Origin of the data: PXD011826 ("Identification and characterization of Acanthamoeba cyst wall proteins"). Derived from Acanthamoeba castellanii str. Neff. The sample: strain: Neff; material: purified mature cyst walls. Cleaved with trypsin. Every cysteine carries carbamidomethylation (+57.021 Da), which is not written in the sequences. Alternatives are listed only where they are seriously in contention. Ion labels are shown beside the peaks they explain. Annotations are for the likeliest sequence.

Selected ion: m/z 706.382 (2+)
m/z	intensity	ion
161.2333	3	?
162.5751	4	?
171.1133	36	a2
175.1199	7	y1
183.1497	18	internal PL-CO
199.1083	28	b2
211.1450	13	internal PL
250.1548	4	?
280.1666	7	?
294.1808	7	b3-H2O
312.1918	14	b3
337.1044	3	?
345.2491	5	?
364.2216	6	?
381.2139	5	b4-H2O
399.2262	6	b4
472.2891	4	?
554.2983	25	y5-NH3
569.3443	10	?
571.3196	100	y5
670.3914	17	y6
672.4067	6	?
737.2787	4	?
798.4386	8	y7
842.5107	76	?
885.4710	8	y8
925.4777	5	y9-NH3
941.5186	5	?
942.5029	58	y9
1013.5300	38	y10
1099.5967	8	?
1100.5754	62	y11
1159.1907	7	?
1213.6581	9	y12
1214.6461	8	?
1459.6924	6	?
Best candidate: TPLSAGSQVPPTTR
Estimated probability: 99%
Formula: C60H102N18O21 | Backbone bonds with an ion: 9 of 13 | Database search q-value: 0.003 | Taxon: Acanthamoeba castellanii | Measured neutral mass: 1410.749 Da